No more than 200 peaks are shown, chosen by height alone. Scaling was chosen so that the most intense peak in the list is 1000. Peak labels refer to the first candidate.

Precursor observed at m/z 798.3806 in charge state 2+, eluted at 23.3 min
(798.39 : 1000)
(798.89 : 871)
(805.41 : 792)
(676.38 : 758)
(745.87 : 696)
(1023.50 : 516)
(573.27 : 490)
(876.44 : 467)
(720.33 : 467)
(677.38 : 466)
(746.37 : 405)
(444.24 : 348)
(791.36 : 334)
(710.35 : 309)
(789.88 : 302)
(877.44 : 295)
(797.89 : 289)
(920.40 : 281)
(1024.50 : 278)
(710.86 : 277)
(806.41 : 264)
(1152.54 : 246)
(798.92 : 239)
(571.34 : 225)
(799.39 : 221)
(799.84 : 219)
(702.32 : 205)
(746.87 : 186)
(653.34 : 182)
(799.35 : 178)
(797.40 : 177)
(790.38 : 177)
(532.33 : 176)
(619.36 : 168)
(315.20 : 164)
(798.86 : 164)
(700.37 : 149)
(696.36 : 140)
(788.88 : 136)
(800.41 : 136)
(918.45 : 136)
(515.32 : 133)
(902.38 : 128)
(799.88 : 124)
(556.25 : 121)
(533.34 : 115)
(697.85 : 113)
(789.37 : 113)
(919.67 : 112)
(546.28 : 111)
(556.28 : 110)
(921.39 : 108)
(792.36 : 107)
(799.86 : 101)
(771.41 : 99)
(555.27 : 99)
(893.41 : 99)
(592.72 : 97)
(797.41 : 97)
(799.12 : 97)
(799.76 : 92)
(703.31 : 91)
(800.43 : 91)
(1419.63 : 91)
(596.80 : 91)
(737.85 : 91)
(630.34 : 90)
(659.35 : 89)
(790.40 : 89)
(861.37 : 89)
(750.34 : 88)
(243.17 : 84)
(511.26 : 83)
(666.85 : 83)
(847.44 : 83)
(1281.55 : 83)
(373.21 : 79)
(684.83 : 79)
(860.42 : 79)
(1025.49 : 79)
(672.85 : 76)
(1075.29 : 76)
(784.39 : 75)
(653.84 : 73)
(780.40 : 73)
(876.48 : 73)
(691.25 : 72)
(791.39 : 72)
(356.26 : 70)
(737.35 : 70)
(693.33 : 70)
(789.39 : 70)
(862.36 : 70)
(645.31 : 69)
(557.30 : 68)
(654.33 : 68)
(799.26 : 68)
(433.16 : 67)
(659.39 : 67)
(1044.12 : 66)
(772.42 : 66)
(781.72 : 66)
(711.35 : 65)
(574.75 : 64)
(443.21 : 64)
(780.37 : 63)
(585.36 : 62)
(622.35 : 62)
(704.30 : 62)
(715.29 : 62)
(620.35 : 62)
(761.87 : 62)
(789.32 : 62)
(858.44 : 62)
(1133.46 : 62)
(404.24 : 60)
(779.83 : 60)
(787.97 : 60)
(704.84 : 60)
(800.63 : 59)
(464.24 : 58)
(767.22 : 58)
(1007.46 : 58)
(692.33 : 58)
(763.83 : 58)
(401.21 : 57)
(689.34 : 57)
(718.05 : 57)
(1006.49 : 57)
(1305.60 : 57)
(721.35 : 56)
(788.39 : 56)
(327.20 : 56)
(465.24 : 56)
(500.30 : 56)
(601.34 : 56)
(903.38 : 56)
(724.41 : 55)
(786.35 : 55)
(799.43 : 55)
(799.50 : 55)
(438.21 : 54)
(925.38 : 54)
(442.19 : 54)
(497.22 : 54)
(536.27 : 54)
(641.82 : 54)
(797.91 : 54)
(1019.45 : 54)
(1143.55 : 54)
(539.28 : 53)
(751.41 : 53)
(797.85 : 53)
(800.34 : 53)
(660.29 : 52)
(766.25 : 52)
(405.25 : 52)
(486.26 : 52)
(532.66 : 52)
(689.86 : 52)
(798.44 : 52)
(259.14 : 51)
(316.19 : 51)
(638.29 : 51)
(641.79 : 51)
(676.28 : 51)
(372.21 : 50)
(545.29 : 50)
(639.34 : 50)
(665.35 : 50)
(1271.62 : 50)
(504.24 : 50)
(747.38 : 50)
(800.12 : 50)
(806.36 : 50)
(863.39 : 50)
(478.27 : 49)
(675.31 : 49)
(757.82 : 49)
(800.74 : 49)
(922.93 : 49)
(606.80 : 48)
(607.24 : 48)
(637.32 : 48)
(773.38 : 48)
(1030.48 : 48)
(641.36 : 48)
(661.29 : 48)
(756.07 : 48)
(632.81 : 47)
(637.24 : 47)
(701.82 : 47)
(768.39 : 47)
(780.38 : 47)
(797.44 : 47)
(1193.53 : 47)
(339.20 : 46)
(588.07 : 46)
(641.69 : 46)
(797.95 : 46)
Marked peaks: y(4) at 404.24, y(5) +K at 532.33, y(6) +S at 619.36, y(7) +G at 676.38, y(8) +E at 805.41, y(9) +A at 876.44, y(10) +F at 1023.50, y(11) +E at 1152.54, y(12) +E at 1281.55, y(13)++ +I at 697.85, b(3) +SNI at 315.20, b(4) +E at 444.24, b(5) +E at 573.27, b(6) +F at 720.33, b(7) +A at 791.36, b(8) +E at 920.40, b(12) at 1305.60, b(13) +N at 1419.63, b(13)++ at 710.35, y(5)-NH3 at 515.32, y(6)-H2O at 601.34, y(7)-NH3 at 659.35, y(8)-NH3 at 788.39, y(9)-H2O at 858.44, y(10)-NH3 at 1006.49, b(5)-H2O at 555.27, b(5)-NH3 at 556.25, b(6)-H2O at 702.32, b(8)-H2O at 902.38, a(5) at 545.29, b(14)++ or y(14)-H2O++ at 745.87, precursor-H2O++ at 789.37, y(6) isotope at 620.35, b(6) isotope at 721.35, y(8) isotope at 806.36, b(8) isotope at 921.39, y(10) isotope at 1024.50
Call: SNIEEFAEGSKINAS 0.99
PTMs: none
Termini: one end was not made by the enzyme
Order not fixed by the main ion series: S1-N2, A14-S15

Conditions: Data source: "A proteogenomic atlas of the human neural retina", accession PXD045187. Source organism: Homo sapiens. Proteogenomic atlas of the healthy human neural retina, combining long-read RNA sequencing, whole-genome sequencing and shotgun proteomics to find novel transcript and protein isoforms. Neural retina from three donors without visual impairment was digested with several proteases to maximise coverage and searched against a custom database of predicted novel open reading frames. Protein digestion was performed with chymotrypsin. Mass spectrometer: timsTOF Pro 2. Fragment tolerance: 0.5 m/z.